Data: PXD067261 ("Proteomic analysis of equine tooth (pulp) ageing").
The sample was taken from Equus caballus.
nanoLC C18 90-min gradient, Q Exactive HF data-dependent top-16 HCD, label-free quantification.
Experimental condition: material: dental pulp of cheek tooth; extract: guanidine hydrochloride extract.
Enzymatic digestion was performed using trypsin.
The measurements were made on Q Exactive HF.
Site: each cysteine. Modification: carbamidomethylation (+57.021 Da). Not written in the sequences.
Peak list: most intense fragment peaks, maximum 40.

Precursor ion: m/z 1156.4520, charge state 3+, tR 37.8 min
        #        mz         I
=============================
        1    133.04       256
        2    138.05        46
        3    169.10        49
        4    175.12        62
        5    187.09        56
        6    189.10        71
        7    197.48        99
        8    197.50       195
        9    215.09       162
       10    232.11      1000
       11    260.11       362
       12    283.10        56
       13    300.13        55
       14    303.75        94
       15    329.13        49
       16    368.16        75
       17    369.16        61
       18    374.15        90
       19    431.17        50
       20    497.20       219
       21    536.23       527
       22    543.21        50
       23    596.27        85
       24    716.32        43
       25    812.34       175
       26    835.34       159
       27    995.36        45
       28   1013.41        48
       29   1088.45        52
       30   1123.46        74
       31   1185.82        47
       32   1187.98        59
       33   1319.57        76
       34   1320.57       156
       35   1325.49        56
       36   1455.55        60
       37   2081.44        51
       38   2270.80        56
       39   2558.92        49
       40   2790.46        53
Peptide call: CVNGQCVCDEGYTGEDCAQLRCPSDCNSR (0.90)
Modified residues: only the fixed ones | Chemical formula: C131H207N45O54S6 | Monoisotopic mass: 3466.3159 Da | Precursor error: +5.3 ppm | Share of listed intensity explained: 60% | Cleavages seen: 12 of 28 | From protein: Tenascin (TNC, A0A3Q2HD92) | Location: 418-446 | Taxon: Equus caballus | Measured neutral mass: 3466.334 Da | Order taken from the database: C1-V2, Q5-V7, C8-D9, G11-Y12, T13-D16, C17-R21, P23-D25, C26-S28
Identified fragments: 232.11: a2 | 536.23: y4 | 260.11: b2 | 133.04: a1 | 812.34: y13 2+ | 835.34: y7 | 374.15: b3 | 1123.46: y19 2+ | 175.12: y1 | 1187.98: y20 2+ | 1325.49: y22 2+ | 300.13: int NGQ | 431.17: b4 | 1013.41: y17 2+ | 995.36: y8